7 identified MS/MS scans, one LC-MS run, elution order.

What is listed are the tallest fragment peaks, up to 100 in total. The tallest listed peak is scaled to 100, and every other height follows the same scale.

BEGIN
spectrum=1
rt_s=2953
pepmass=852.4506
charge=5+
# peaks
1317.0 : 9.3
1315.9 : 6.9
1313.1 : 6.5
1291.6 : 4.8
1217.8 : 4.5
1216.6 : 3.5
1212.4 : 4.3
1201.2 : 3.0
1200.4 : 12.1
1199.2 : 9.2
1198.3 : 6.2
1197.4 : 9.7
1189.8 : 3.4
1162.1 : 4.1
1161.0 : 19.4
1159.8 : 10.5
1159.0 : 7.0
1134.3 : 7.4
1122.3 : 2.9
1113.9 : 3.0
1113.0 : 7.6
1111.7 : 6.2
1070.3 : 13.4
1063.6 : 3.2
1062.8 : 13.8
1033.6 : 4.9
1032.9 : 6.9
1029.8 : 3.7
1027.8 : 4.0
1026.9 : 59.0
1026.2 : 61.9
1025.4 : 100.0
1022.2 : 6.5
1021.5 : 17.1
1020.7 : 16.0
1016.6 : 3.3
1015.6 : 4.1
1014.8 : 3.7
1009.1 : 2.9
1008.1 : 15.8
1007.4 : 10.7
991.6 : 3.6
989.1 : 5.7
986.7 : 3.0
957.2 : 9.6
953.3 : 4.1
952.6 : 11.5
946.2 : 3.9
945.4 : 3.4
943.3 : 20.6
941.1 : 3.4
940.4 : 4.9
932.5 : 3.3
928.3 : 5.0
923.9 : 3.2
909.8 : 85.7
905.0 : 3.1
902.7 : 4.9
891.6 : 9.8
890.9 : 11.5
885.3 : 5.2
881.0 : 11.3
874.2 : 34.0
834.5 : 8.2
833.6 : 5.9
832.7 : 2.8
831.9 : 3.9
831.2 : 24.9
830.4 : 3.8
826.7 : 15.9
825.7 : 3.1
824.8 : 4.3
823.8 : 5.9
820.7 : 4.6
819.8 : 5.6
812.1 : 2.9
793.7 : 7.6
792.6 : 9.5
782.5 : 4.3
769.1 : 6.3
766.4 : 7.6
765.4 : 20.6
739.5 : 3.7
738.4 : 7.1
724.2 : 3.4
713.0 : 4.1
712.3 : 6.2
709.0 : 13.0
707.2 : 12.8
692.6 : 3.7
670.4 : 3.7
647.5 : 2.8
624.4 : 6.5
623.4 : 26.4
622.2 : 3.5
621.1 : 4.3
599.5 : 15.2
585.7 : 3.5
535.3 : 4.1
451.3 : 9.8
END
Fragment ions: 451.3: y1 +K[TMTpro] | 623.4: y3 +GD | 738.4: y4 +D | 1161.0: y12++ | 826.7: y14+++ +VG | 765.4: b4 | 599.5: b5++ +K[TMTpro] | 890.9: b10++ | 1070.3: b14++ | 1199.2: b16++ +EE | 624.4: y3 isotope | 739.5: y4 isotope | 766.4: b4 isotope
Top candidate: [TMTpro]-ESEDK[TMTpro]PEIEDVGSDEEEEK[TMTpro]K[TMTpro]DGDK[TMTpro] via the M+1 peak (very strong)
Chemical formula: C150[13C]35H299N33[15N]10O68
Theoretical neutral mass: 4256.2138 Da
Species: Homo sapiens
Residues whose order the peaks leave open: E1-D4, P6-D10, V11-G12, S13-D14, E17-K20, G22-D23

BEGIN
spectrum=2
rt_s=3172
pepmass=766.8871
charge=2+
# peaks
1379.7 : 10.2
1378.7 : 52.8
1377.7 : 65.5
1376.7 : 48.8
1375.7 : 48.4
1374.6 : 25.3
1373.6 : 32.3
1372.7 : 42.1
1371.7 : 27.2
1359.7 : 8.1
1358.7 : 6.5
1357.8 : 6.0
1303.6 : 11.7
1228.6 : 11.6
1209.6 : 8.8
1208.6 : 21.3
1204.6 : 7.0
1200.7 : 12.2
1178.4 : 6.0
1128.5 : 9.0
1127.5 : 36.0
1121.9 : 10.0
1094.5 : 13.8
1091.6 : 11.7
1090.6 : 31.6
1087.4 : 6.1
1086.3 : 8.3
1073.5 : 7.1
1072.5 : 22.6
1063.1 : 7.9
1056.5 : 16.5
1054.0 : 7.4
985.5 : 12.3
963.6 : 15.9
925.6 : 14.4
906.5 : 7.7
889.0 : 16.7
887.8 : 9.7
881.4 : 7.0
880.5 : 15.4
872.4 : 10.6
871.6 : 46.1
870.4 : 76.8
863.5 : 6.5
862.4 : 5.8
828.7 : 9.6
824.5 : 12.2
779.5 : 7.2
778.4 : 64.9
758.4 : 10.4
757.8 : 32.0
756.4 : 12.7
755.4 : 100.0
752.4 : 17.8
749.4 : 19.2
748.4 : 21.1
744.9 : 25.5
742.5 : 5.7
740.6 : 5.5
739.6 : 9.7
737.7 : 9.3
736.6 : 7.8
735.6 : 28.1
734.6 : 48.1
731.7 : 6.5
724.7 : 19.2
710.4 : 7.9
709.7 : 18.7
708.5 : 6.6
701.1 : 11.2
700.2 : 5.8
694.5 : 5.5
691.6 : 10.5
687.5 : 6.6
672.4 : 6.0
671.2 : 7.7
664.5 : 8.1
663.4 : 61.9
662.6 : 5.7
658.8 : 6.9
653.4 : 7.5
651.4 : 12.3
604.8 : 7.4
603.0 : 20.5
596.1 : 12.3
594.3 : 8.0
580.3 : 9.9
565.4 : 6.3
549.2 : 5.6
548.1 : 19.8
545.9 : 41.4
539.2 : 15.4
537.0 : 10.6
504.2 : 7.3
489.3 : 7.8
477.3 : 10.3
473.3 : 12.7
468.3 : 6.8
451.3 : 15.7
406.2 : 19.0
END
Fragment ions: 755.4: y6 | 870.4: y7 +D | 985.5: y8 +D | 1056.5: y9 +A | 1127.5: y10 +A | 406.2: b1 +[TMTpro]-T | 477.3: b2 +A | 663.4: b4 +AD | 778.4: b5 +D | 925.6: b6 +F | 1072.5: b7 +F | 1200.7: b8 +Q | 1358.7: b10 +GT | 757.8: precursor-H2O++ | 664.5: b4 isotope | 756.4: y6 isotope | 779.5: b5 isotope | 871.6: y7 isotope | 1073.5: b7 isotope | 1128.5: y10 isotope
Top candidate: [TMTpro]-TAADDFFQGTR (very strong)
Chemical formula: C61[13C]7H102N16[15N]2O22
Theoretical neutral mass: 1531.7592 Da
Error: +0.3 ppm
Species: Homo sapiens
Residues whose order the peaks leave open: G9-T10

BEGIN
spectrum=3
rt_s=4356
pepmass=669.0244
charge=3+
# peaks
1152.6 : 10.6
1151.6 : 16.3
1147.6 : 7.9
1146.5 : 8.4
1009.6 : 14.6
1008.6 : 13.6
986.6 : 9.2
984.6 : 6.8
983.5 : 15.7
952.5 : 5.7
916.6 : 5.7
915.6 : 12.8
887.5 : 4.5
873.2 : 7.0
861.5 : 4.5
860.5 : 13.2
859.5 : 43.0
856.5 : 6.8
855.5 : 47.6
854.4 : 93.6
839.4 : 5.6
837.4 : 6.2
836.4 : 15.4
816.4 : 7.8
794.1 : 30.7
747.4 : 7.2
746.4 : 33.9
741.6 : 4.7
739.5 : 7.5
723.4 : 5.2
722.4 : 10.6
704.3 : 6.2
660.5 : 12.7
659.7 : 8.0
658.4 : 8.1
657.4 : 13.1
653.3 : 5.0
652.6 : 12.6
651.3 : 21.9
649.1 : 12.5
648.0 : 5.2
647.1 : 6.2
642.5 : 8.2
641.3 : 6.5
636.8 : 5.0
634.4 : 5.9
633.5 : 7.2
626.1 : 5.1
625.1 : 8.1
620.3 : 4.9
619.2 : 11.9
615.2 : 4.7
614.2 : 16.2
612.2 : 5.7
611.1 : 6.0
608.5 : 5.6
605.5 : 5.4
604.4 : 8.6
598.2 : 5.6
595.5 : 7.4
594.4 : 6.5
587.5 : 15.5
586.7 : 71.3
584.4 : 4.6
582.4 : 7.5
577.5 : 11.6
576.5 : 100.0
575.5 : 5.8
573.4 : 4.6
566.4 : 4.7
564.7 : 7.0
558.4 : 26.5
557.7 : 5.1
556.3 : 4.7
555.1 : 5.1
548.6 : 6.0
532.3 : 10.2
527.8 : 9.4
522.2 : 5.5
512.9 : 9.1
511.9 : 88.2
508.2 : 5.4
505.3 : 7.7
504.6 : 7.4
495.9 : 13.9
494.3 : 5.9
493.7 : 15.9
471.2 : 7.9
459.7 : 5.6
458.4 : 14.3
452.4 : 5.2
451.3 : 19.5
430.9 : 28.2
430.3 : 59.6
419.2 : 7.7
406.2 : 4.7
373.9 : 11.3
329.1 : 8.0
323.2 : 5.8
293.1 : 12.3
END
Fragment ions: 419.2: y4 | 532.3: y5 +I | 854.4: y8 +PPQ | 983.5: y9 +E | 1146.5: y10 +Y | 505.3: b2 +[TMTpro]-AE | 604.4: b3 +V | 746.4: b5 +AA | 373.9: b5++ | 859.5: b6 +I | 430.3: b6++ | 511.9: b7++ +Y | 1151.6: b8 +E | 625.1: b9++ +P | 794.1: b12++ +PQI | 836.4: y8-H2O | 657.4: b4-H2O | 576.5: b8++ or a3 | 747.4: b5 isotope | 855.5: y8 isotope | 860.5: b6 isotope | 984.6: y9 isotope | 1152.6: b8 isotope
Top candidate: [TMTpro]-AEVAAIYEPPQIGTQN (very strong)
Chemical formula: C83[13C]7H142N20[15N]2O29
Theoretical neutral mass: 2004.0489 Da
Error: +1.3 ppm
Species: Homo sapiens
Residues whose order the peaks leave open: A1-E2, P10-Q11, G13-N16

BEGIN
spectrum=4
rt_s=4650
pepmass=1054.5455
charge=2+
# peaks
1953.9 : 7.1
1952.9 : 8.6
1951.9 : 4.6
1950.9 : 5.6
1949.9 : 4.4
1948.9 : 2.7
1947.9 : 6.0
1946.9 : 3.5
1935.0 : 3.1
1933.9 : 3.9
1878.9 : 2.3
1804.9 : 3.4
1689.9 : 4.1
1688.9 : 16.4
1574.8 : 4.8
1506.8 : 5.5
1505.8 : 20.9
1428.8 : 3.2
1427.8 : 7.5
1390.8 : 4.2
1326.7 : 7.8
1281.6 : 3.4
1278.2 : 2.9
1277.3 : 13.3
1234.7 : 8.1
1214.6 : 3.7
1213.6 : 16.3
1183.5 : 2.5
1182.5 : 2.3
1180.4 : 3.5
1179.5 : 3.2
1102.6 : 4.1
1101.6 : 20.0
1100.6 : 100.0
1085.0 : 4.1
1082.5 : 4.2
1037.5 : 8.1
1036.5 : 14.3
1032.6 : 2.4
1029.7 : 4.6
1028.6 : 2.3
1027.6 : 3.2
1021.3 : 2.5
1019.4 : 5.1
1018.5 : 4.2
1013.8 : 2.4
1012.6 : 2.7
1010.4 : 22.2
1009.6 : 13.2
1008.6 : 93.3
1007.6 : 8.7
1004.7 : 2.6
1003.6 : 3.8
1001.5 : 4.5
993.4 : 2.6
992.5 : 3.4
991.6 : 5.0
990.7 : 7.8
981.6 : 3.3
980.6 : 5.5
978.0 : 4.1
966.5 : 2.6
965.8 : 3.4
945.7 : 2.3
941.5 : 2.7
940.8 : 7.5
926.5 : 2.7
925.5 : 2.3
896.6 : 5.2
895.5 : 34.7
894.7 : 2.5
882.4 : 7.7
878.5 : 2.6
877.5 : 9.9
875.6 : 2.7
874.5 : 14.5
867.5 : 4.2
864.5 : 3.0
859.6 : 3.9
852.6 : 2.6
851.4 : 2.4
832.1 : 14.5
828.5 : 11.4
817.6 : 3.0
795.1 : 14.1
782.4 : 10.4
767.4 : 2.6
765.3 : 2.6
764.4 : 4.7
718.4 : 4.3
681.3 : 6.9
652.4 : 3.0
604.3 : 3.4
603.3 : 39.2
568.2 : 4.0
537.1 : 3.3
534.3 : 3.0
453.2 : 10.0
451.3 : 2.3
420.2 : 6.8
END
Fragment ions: 603.3: y5 | 718.4: y6 +N[Deamidated] | 874.5: y8 +GV | 1003.6: y9 +E | 1100.6: y10 +P | 1213.6: y11 +I | 1326.7: y12 +L | 1427.8: y13 +T | 1574.8: y14 +F | 1688.9: y15 +N | 420.2: b1 +[TMTpro]-D | 534.3: b2 +N | 681.3: b3 +F | 782.4: b4 +T | 895.5: b5 +L | 1008.6: b6 +I | 1234.7: b8 +PE | 1390.8: b10 +GV | 1505.8: b11 +N[Deamidated] | 1804.9: b14 +GIE | 1933.9: b15 +E | 1082.5: y10-H2O | 764.4: b4-H2O | 877.5: b5-H2O | 867.5: a5 | 980.6: a6 | 604.3: y5 isotope | 875.6: y8 isotope | 896.6: b5 isotope | 1004.7: y9 isotope | 1009.6: b6 isotope | 1101.6: y10 isotope | 1214.6: y11 isotope | 1428.8: y13 isotope | 1506.8: b11 isotope | 1689.9: y15 isotope | 1935.0: b15 isotope
Top candidate: [TMTpro]-DNFTLIPEGVN[Deamidated]GIEER (very strong)
Chemical formula: C86[13C]7H147N21[15N]2O32
Theoretical neutral mass: 2107.0758 Da
Error: +0.3 ppm
Species: Homo sapiens
Residues whose order the peaks leave open: G9-V10, G12-E14

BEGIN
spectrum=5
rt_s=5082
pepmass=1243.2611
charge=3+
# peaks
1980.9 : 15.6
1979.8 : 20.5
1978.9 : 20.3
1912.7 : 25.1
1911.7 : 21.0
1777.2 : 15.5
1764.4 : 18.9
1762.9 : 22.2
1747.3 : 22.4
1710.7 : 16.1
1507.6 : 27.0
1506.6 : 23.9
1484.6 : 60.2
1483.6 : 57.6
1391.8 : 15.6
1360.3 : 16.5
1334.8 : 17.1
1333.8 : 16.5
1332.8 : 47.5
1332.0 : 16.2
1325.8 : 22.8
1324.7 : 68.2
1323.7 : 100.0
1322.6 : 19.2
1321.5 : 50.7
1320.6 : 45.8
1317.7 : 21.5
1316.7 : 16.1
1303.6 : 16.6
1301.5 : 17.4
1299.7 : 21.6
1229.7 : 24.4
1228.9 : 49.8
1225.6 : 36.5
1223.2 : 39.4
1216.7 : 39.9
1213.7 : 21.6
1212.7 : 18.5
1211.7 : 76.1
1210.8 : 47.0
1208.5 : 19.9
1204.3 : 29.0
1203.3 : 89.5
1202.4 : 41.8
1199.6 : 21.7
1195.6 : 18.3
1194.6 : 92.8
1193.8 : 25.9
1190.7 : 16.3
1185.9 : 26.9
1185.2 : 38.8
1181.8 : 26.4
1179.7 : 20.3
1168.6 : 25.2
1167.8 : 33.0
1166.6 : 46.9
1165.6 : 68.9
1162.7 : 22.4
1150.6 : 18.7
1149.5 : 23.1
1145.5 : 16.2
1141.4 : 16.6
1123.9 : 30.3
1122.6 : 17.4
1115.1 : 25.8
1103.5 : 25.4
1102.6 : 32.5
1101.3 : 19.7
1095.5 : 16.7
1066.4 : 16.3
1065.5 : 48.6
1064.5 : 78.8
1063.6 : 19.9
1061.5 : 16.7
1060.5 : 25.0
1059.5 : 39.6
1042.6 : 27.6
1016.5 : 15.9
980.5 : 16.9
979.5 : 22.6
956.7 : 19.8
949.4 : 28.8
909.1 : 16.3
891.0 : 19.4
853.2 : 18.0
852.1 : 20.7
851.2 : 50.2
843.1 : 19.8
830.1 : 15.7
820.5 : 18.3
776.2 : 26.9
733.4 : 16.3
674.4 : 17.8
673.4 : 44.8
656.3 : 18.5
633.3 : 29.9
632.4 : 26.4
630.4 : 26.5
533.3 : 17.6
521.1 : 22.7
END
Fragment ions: 1228.9: y11 | 673.4: y19+++ | 1202.4: y22++ +C[Carbamidomethyl]PE | 1303.6: y24++ +SD | 1332.0: y25++ +G | 533.3: b2 +[TMTpro]-EV | 632.4: b3 +V | 733.4: b4 +T | 820.5: b5 +S | 949.4: b6 +E | 1064.5: b7 +D | 1208.5: b9 +GS | 1323.7: b10 +D | 1483.6: b11 +C[Carbamidomethyl] | 1911.7: b15 | 1149.5: b19++ | 1334.8: b23++ | 1190.7: b9-H2O | 1762.9: b14-H2O | 1065.5: b7 isotope | 1324.7: b10 isotope | 1484.6: b11 isotope | 1912.7: b15 isotope
Top candidate: [TMTpro]-EVVTSEDGSDC[Carbamidomethyl]PEAMDLGTLSGIGTLDGFRHR via the M+2 peak (strong)
Chemical formula: C149[13C]7H250N42[15N]2O57S2
Theoretical neutral mass: 3724.7633 Da
Species: Homo sapiens
Residues whose order the peaks leave open: E1-V2, P12-E13, A14-M15, D16-T19, L20-S21, G22-I23, G24-R32

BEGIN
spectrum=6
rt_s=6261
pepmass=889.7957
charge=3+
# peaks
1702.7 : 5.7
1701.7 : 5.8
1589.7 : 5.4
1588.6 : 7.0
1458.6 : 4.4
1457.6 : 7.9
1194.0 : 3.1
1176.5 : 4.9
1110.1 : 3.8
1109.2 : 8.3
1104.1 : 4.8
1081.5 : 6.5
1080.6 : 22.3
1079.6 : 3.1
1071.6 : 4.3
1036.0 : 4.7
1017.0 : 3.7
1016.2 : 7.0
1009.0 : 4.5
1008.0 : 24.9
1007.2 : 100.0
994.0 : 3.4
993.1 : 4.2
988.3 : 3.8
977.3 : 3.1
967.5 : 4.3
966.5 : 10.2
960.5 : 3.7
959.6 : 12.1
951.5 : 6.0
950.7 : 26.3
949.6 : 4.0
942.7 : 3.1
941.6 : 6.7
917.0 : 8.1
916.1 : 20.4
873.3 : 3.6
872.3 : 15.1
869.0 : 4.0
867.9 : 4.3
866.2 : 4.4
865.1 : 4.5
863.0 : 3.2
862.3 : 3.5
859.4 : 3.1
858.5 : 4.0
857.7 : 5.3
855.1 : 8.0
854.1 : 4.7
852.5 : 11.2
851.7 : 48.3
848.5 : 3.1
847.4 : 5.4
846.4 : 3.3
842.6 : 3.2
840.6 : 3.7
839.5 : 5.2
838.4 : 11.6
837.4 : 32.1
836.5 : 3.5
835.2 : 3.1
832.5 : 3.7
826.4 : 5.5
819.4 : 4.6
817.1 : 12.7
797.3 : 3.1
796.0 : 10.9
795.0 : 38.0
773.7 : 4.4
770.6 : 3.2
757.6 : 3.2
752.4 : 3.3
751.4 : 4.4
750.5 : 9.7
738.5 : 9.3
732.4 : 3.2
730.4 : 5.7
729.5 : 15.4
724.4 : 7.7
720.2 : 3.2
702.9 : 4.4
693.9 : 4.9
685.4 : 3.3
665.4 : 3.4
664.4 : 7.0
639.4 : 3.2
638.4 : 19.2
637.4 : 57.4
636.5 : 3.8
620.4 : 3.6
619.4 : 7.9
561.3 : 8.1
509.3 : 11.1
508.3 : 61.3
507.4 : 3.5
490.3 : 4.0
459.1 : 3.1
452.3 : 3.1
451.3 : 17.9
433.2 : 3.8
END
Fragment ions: 451.3: y1 +K[TMTpro] | 508.3: y2 +G | 637.4: y3 +E | 750.5: y4 +I | 966.5: y6 +ES | 1079.6: y7 +I | 433.2: b2 +[TMTpro]-GA | 561.3: b4 +GA | 724.4: b5 +Y | 1588.6: b13 | 795.0: b13++ | 1701.7: b14 +I | 851.7: b14++ | 959.6: b16++ +ES | 619.4: y3-H2O | 732.4: y4-H2O | 1457.6: b12-H2O | 729.5: b12-H2O++ | 950.7: b16-H2O++ | 1007.2: b17-H2O++ | 738.5: b12++ or y11-H2O++ | 837.4: y5 or b6 | 916.1: y14++ or b15++ | 1080.6: b18++ or y17-H2O++ | 1109.2: b19++ or y18-H2O++ | 452.3: y1 isotope | 509.3: y2 isotope | 638.4: y3 isotope | 751.4: y4 isotope | 967.5: y6 isotope | 1458.6: b12-H2O isotope | 1589.7: b13 isotope | 1702.7: b14 isotope
Top candidate: [TMTpro]-GAGAYIC[Trioxidation]GEETALIESIEGK[TMTpro] (strong)
Chemical formula: C102[13C]14H189N23[15N]4O41S
Theoretical neutral mass: 2666.3606 Da
Error: +1.7 ppm
Species: Homo sapiens
Residues whose order the peaks leave open: G1-A2, G3-A4, I6-L13, E15-S16

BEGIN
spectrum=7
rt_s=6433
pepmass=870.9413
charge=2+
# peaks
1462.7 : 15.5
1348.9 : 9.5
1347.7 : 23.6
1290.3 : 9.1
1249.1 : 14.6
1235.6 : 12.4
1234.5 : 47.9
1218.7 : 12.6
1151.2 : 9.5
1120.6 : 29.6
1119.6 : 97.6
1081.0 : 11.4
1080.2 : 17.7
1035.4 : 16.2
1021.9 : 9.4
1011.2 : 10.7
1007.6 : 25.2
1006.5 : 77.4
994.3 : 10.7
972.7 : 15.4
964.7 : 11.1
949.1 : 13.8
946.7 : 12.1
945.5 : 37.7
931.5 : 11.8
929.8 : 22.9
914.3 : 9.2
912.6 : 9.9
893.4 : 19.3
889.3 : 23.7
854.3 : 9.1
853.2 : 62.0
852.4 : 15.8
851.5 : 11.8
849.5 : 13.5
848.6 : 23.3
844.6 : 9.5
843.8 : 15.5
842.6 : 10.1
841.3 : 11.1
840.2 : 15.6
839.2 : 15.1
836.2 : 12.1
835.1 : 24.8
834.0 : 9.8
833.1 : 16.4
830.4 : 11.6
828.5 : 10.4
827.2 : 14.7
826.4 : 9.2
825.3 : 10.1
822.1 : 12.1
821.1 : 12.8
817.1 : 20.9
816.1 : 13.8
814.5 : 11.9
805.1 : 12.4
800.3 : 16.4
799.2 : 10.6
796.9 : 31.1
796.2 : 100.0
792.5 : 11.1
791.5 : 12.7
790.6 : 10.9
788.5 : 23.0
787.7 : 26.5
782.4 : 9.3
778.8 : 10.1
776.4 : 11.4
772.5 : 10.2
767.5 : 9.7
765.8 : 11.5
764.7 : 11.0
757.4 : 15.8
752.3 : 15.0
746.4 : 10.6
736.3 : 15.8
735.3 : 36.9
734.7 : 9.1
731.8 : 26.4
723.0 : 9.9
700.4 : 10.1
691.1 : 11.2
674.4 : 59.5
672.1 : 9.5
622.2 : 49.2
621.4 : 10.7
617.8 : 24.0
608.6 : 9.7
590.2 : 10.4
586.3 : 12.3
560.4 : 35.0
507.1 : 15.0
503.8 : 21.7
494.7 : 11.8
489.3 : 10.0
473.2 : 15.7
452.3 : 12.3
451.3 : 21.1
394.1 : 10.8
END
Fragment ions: 394.1: y3 +N[Deamidated]EM | 507.1: y4 +L | 622.2: y5 +D | 735.3: y6 +L | 893.4: b5 | 1006.5: b6 +L | 1119.6: b7 +L | 1234.5: b8 +D | 1347.7: b9 +L | 1462.7: b10 +N[Deamidated] | 736.3: y6 isotope | 1007.6: b6 isotope | 1120.6: b7 isotope | 1235.6: b8 isotope | 1348.9: b9 isotope
Top candidate: [TMTpro]-MLDQTLLDLN[Deamidated]EM (very strong)
Chemical formula: C68[13C]7H126N14[15N]2O26S2
Theoretical neutral mass: 1739.8646 Da
Error: +2.0 ppm
Species: Homo sapiens
Residues whose order the peaks leave open: M1-T5, E11-M12

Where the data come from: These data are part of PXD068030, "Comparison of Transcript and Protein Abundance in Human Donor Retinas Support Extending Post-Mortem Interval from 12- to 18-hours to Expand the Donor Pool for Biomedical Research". Organism of origin: Homo sapiens. Conditions of this sample: material: retina (macular punch inferior to fovea); mixed in multiplex: post-mortem interval 12 h and 18 h, 7 donors; fraction: high pH fraction 21% acetonitrile. The sample was digested using trypsin. How were the spectra acquired? On Orbitrap Eclipse, using CID. Fragment m/z values are accurate only to about 0.5.